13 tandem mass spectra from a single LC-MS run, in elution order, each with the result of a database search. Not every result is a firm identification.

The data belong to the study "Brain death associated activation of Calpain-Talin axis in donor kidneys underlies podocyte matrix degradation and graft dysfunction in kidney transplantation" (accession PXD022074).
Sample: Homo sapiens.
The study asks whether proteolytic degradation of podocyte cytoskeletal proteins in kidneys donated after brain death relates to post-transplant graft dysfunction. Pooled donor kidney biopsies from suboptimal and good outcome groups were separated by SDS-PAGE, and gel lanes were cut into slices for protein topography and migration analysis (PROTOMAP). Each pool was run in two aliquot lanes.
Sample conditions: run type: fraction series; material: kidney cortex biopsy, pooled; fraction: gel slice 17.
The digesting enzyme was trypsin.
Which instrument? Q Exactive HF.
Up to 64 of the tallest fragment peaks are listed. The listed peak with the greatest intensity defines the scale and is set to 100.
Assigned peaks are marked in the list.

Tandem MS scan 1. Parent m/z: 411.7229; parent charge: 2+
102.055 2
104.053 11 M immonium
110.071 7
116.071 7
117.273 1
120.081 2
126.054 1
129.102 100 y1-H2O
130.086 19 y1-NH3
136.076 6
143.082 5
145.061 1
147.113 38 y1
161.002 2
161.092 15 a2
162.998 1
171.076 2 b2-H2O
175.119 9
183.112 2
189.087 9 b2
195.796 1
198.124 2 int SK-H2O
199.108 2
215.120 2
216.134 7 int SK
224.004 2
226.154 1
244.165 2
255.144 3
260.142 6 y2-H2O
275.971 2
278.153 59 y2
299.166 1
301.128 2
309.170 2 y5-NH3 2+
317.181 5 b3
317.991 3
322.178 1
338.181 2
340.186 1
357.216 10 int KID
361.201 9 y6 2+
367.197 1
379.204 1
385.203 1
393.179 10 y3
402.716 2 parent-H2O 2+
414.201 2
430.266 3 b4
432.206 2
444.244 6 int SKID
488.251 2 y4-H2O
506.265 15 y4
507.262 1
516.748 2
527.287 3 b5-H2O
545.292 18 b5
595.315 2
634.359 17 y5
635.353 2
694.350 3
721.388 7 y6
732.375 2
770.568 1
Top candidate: TSKIDMK
Probability: 99%
PTMs: none
Theoretical neutral mass: 821.4317 Da
Measured neutral mass: 821.431 Da

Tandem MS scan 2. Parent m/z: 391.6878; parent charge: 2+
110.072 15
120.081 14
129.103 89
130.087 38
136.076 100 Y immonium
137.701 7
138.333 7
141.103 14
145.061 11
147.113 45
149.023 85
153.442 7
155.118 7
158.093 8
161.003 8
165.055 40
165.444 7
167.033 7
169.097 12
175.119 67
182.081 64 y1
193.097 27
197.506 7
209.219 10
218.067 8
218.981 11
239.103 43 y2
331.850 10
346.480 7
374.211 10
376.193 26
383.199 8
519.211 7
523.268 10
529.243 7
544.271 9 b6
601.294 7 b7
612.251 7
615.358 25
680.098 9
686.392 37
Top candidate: KSGEAAGY
Probability: 85%
PTMs: none
Theoretical neutral mass: 781.3606 Da
Measured neutral mass: 781.361 Da

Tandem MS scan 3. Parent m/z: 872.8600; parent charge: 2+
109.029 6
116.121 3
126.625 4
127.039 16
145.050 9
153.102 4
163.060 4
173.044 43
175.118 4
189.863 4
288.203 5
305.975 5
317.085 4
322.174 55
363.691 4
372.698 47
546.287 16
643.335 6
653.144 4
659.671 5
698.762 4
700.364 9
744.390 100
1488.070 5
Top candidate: unassigned
Measured neutral mass: 1743.705 Da

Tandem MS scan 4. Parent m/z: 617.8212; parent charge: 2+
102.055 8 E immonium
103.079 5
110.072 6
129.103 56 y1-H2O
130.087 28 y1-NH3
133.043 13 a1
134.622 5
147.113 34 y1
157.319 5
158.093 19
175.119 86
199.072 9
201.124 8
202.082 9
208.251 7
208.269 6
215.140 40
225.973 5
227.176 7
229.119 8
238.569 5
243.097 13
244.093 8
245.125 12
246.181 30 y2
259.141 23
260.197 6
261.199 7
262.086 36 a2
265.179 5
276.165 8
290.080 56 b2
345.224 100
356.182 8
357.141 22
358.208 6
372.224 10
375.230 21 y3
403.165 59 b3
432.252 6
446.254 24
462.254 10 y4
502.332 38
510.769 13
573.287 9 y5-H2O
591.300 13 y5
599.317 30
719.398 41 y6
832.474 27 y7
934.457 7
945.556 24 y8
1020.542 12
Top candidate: C(+57.02)ELIKESEVK
Probability: 99%
PTMs: carbamidomethylation on C1
Theoretical neutral mass: 1233.6275 Da
Measured neutral mass: 1233.628 Da

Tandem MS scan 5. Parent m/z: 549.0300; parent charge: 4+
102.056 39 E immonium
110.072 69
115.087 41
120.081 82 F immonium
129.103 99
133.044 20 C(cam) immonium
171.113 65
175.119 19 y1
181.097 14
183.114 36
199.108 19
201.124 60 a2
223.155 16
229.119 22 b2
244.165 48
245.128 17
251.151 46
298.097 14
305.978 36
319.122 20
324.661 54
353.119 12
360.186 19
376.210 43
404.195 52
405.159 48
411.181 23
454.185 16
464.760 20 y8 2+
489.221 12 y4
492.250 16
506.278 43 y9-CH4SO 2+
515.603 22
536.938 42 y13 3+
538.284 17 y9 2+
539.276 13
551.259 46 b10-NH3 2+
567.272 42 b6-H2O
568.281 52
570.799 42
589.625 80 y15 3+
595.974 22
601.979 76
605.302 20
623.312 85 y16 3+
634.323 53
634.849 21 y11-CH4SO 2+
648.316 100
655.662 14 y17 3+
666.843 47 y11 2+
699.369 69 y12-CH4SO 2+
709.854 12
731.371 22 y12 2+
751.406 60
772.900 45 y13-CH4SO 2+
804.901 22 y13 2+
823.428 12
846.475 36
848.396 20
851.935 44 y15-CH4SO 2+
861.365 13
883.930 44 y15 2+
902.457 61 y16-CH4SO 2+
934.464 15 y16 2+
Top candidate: LDPTGTFEKEM(+15.99)IGRIPC(+57.02)GR
Probability: 90%
PTMs: oxidation on M11 and carbamidomethylation on C17
Theoretical neutral mass: 2192.0718 Da
Measured neutral mass: 2192.091 Da
Apparently also in the isolation window: GVC(+57.02)HIPMAEPFC(+57.02)PK (3+, m/z 548.26): 244.17 = y2, 404.20 = y3, 454.19 = b4, 648.32 = y5, 848.40 = y7

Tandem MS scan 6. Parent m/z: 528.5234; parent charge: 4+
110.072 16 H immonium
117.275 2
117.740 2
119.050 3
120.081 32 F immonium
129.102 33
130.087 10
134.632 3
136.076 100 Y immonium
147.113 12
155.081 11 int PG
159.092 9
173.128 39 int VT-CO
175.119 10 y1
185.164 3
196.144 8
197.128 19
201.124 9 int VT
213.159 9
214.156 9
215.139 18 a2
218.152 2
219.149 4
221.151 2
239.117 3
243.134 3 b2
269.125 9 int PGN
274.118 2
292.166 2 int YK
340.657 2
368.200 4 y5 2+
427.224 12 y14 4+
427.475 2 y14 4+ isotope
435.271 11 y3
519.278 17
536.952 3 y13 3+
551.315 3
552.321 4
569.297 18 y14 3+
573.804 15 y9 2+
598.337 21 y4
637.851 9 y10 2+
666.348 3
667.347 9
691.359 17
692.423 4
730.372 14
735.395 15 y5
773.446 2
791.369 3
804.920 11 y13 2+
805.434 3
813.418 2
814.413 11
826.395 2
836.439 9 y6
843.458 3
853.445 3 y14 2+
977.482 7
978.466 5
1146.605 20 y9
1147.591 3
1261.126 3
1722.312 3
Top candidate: ELYPGNYKPNVTHYFLR
Probability: 99%
PTMs: none
Theoretical neutral mass: 2110.0636 Da
Measured neutral mass: 2110.064 Da

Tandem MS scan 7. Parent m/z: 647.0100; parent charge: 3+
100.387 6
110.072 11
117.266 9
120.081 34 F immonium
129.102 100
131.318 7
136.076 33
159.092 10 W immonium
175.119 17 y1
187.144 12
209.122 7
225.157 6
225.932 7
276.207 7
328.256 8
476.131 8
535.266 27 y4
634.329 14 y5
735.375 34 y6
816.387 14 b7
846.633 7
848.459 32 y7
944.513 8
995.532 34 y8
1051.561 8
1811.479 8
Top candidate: KWGTDEVKFLTVLC(+57.02)SR
Probability: 90%
PTMs: carbamidomethylation on C14
Theoretical neutral mass: 1938.0033 Da
Measured neutral mass: 1938.008 Da

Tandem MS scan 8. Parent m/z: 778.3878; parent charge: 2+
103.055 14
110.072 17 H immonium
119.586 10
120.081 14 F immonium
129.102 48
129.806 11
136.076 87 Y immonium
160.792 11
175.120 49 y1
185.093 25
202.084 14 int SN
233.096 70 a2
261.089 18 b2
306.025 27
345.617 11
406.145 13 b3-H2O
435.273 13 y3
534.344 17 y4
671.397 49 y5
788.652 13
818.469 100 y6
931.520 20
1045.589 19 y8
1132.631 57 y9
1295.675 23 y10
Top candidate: EMYSNIFHVFIR
Probability: 99%
PTMs: none
Theoretical neutral mass: 1554.7653 Da
Measured neutral mass: 1554.761 Da

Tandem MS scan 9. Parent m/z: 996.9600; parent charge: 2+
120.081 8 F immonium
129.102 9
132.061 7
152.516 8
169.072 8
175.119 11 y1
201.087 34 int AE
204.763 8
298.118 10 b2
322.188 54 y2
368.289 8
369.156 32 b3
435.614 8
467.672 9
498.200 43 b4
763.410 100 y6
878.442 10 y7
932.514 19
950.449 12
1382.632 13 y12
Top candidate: (-17.03)-QWAEIGFQGDDPKTDFR
Probability: 99%
PTMs: cyclisation to pyroglutamate on the N-terminus
Theoretical neutral mass: 1991.9014 Da
Measured neutral mass: 1991.905 Da

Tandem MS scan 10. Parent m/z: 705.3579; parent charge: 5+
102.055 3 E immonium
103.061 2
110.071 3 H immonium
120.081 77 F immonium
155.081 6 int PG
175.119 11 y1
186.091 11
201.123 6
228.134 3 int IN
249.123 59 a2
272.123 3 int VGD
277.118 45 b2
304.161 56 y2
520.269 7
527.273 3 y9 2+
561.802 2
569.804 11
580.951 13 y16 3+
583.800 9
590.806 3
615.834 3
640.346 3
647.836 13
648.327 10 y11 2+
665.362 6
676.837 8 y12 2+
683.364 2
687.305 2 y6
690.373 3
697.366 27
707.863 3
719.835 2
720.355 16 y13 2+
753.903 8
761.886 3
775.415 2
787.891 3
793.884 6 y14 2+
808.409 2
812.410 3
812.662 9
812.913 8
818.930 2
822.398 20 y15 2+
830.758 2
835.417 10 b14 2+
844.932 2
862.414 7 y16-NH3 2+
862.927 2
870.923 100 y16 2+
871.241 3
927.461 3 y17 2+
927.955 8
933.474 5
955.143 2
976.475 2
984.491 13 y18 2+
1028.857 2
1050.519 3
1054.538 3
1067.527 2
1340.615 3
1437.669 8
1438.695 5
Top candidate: FEVGDIM(+15.99)LIRDHINLPGFSGQNPLRGPNDER
Probability: 90%
PTMs: oxidation on M7
Theoretical neutral mass: 3521.7474 Da
Measured neutral mass: 3521.753 Da

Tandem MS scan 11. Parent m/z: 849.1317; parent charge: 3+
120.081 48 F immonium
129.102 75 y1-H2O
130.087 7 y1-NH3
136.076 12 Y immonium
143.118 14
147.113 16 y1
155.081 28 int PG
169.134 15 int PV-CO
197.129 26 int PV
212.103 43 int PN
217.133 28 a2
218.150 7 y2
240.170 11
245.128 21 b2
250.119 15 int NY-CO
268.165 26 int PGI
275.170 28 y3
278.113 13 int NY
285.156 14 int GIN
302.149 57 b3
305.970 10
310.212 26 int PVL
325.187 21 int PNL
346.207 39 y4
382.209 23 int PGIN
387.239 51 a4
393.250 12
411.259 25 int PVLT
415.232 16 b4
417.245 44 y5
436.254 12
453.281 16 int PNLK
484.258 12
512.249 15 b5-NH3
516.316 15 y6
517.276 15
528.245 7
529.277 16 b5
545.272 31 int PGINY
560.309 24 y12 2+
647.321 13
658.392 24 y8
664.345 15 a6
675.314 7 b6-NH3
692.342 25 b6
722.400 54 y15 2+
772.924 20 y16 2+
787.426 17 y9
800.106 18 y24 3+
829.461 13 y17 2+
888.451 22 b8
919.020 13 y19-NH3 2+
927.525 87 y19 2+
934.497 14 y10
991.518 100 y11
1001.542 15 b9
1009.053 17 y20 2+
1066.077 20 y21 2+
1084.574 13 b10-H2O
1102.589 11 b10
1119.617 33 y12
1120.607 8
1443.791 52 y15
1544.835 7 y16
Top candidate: FPGINYPVLTPNLKGFEAAVAAGAK
Probability: 99%
PTMs: none
Theoretical neutral mass: 2544.3740 Da
Measured neutral mass: 2544.373 Da

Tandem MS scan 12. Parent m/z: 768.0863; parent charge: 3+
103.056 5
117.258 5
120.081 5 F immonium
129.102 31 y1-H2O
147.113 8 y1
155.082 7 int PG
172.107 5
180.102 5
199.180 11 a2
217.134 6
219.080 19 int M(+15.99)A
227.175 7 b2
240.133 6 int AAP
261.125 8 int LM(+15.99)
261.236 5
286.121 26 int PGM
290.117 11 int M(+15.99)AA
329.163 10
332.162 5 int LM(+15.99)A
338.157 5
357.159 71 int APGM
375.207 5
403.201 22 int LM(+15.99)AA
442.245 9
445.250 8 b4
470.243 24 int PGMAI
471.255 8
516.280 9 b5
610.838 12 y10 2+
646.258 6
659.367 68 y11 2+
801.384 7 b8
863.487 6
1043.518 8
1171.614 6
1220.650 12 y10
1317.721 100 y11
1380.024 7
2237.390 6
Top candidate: ILM(+15.99)AAPGMAIPPFIMNTLEKK
Probability: 90%
PTMs: oxidation on M3
Theoretical neutral mass: 2301.2299 Da
Measured neutral mass: 2301.237 Da

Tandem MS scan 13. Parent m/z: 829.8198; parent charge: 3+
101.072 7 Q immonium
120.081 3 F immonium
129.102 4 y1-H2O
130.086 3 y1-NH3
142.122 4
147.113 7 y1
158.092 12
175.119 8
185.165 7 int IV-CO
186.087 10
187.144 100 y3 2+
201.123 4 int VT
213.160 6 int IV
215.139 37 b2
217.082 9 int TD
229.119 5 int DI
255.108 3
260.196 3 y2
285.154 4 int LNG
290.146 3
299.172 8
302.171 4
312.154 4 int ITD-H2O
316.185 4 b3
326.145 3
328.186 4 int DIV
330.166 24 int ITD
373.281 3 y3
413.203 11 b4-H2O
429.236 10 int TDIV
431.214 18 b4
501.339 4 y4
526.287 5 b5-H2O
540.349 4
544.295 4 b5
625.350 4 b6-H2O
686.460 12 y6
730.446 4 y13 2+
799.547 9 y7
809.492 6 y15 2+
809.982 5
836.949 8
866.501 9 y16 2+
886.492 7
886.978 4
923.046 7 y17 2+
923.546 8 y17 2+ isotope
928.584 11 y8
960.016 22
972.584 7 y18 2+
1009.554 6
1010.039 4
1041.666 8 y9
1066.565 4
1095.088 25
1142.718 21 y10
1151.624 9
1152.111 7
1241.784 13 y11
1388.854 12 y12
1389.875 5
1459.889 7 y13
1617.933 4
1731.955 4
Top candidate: TITDIVLNGTAFVTLEIGKQLIK
Probability: 99%
PTMs: none
Theoretical neutral mass: 2486.4360 Da
Measured neutral mass: 2486.438 Da